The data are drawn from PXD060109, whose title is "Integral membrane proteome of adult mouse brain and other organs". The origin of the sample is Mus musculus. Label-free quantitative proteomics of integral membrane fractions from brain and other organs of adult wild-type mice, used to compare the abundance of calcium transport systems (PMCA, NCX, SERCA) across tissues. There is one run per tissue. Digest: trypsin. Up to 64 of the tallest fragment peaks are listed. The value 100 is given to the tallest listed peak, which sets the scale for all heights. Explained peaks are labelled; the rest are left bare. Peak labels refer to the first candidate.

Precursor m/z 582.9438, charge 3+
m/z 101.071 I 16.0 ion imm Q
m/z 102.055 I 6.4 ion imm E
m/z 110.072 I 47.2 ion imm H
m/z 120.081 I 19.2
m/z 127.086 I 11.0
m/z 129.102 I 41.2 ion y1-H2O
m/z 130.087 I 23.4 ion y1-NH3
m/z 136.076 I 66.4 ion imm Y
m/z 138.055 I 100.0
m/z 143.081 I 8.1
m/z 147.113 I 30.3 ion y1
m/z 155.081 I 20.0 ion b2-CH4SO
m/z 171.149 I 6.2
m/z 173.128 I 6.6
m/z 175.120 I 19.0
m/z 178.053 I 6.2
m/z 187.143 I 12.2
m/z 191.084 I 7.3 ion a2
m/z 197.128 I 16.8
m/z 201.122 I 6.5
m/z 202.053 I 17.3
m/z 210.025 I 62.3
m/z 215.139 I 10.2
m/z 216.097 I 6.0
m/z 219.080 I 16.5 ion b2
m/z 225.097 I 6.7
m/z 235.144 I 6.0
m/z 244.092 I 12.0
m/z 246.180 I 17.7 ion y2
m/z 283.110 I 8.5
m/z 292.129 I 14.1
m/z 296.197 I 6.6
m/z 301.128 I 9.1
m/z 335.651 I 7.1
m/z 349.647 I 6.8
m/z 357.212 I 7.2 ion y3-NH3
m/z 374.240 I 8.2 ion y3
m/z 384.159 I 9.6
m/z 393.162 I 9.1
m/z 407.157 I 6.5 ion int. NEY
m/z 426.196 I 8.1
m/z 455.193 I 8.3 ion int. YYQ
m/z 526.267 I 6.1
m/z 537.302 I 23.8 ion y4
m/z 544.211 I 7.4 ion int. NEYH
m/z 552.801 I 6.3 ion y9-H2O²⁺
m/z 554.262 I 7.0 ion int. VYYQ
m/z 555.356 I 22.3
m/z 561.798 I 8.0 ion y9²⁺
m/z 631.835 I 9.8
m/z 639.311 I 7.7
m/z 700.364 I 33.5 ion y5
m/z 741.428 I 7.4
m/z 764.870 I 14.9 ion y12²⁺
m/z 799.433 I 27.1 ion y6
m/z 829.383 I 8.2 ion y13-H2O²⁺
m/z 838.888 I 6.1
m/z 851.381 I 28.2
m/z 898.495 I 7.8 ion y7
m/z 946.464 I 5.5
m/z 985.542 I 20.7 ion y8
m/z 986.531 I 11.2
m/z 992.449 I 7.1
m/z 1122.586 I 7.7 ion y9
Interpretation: AM(+15.99)NEYHSVVYYQVK
Conf.: secure
Chemical formula: C79H115N19O24S; Theoretical neutral mass: 1745.8083 Da; Share of listed intensity explained: 49%; From protein: Dedicator of cytokinesis protein 2 (Dock2, Q8C3J5); Location: 472-485; Organism: Mus musculus; Observed mass: 1745.810 Da; Order not shown by the fragments: A1-M2, N3-Y5